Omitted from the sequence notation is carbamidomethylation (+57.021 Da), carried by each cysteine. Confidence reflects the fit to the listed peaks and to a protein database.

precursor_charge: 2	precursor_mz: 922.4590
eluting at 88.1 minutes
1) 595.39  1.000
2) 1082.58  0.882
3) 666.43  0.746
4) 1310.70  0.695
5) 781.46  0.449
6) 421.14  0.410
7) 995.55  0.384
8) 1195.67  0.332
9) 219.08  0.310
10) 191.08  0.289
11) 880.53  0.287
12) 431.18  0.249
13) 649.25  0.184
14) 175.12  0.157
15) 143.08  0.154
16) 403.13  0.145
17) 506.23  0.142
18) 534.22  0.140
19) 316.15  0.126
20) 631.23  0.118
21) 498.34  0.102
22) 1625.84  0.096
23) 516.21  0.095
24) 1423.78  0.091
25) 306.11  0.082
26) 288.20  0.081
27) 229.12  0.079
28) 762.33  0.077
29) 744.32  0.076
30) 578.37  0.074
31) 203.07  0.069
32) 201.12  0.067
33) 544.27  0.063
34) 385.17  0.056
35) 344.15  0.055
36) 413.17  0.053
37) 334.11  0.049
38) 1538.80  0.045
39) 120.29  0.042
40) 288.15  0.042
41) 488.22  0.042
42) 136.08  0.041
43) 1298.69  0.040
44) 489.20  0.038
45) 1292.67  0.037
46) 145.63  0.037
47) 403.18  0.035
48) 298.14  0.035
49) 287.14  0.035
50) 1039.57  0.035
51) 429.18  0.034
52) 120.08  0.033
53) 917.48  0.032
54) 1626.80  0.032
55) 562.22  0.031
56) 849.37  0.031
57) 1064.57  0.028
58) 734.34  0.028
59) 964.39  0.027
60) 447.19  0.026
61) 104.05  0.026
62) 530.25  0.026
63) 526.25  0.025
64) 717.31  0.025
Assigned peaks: y1 +R = 175.12 | y2 +L = 288.20 | y4 +PL = 498.34 | y5 +P = 595.39 | y6 +A = 666.43 | y7 +D = 781.46 | y8 +V = 880.53 | y9 +D = 995.55 | y10 +S = 1082.58 | y11 +L = 1195.67 | y12 +D = 1310.70 | y13 +I = 1423.78 | y14 +D = 1538.80 | y15 +S = 1625.84 | b2 +SM = 219.08 | b3 +S = 306.11 | b4 +D = 421.14 | b5 +I = 534.22 | b6 +D = 649.25 | b7 +L = 762.33 | b8 +S = 849.37 | b9 +D = 964.39 | y5-NH3 = 578.37 | y10-H2O = 1064.57 | y12-H2O = 1292.67 | b4-H2O = 403.13 | b5-H2O = 516.21 | b7-H2O = 744.32 | a2 = 191.08 | a5 = 506.23 | a7 = 734.34 | int(LS) = 201.12 | int(SD) = 203.07 | int(DI) = 229.12 | int(SDI-H2O) = 298.14 | int(SDI) = 316.15 | int(MSD) = 334.11 | int(DID) = 344.15 | int(SDID) = 431.18 | int(MSDI) = 447.19 | imm M = 104.05
First choice: SMSDIDLSDVDAPPLLR
Conf.: 99%
PTMs: none
Chemical formula: C78H130N20O29S
Backbone bonds with an ion: 14 of 16
Precursor neutral mass: 1842.903 Da
Residues whose order the peaks leave open: S1-M2, P14-L15

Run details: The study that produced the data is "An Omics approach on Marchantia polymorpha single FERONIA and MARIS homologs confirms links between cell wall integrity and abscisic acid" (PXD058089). The sample originates from Marchantia polymorpha. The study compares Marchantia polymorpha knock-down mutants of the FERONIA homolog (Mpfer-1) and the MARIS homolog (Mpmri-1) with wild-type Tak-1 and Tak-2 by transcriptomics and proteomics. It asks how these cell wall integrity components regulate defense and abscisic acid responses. Sample conditions: run type: fraction series; material: thallus with rhizoids; pooled conditions: Tak-1, Tak-2, Mpfer-1, Mpmri-1; extract: strong cation exchange fractionation; fraction: SCX fraction 5. Digestion: trypsin. Mass spectrometer: Q Exactive Plus. Fragmentation method: HCD.